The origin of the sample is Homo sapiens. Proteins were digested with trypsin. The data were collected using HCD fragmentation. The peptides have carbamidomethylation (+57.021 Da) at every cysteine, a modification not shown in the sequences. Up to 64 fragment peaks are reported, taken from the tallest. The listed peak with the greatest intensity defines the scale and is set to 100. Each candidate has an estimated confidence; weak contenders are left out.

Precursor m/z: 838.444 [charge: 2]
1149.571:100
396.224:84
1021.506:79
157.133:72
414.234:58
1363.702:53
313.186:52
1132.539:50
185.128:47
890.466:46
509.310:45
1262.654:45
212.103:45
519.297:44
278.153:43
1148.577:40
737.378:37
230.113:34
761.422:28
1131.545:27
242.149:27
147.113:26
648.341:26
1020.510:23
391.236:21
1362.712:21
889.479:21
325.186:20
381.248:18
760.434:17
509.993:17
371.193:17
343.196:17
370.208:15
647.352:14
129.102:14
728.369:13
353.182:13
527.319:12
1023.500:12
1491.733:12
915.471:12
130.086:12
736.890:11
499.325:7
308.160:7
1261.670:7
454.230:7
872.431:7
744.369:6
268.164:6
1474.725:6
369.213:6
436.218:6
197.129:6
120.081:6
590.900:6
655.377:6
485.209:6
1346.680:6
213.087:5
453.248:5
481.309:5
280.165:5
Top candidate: AIQTLQMELQ(deam)QIMK [95%]
Modified residues: deamidation on Q10
Formula: C72H126N18O23S2
Explained intensity: 78%
From protein: Glutamine--fructose-6-phosphate aminotransferase [isomerizing] 2 (GFPT2, O94808)
Observed mass: 1674.873 Da
Order not fixed by the main ion series: A1-I2
Annotated peaks: [(129.102, "y1-H2O"), (130.086, "y1-NH3"), (147.113, "y1"), (157.133, "a2"), (185.128, "b2"), (212.103, "QT-H2O internal"), (230.113, "QT internal"), (242.149, "IQ internal"), (278.153, "y2"), (313.186, "b3"), (325.186, "IQT-H2O internal"), (343.196, "IQT internal"), (371.193, "LQ(deam)Q internal"), (391.236, "y3"), (396.224, "b4-H2O"), (414.234, "b4"), (499.325, "a5"), (509.310, "b5-H2O"), (519.297, "y4"), (527.319, "b5"), (648.341, "y5"), (655.377, "b6"), (737.378, "y12-H2O^2"), (761.422, "y6"), (890.466, "y7"), (915.471, "b8"), (1021.506, "y8"), (1131.545, "y9-H2O"), (1132.539, "y9-NH3"), (1149.571, "y9"), (1262.654, "y10"), (1346.680, "y11-NH3"), (1363.702, "y11"), (1474.725, "y12-NH3")]